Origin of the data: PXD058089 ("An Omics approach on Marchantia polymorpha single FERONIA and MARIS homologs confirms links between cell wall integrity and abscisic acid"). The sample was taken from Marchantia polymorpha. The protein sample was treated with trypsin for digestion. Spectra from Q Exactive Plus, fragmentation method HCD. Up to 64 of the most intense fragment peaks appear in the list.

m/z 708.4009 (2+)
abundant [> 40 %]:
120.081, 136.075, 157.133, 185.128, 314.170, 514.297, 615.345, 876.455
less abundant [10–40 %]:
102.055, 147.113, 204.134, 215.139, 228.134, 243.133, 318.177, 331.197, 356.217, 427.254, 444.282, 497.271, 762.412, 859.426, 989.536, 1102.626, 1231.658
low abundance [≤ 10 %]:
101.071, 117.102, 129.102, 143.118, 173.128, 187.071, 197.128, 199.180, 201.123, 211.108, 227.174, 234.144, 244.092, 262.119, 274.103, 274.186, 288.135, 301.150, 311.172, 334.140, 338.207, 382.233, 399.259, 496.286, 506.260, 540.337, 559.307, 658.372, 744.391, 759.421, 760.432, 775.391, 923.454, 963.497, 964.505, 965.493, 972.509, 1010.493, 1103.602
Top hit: ALELLNFTPVNGK [near certain]
Precursor error: +3.7 ppm; Share of listed intensity explained: 75%; Measured neutral mass: 1414.787 Da
Peaks accounted for: 514.30 = y5, 314.17 = b3, 185.13 = b2, 157.13 = a2, 876.46 = y8, 120.08 = imm F, 615.35 = y6, 427.25 = b4, 989.54 = y9, 318.18 = y3, 762.41 = y7, 243.13 = int(LE), 1102.63 = y10, 228.13 = int(LN), 497.27 = y5-NH3, 102.06 = imm E, 215.14 = int(LE-CO), 204.13 = y2, 356.22 = int(LEL), 147.11 = y1, 859.43 = y8-NH3, 1231.66 = y11, 311.17 = int(PVN), 129.10 = y1-H2O, 399.26 = a4, 197.13 = int(PV), 301.15 = y3-NH3, 972.51 = y9-NH3, 199.18 = int(LL-CO), 540.34 = b5, 262.12 = int(NF), 227.17 = int(LL), 338.21 = int(LEL-H2O)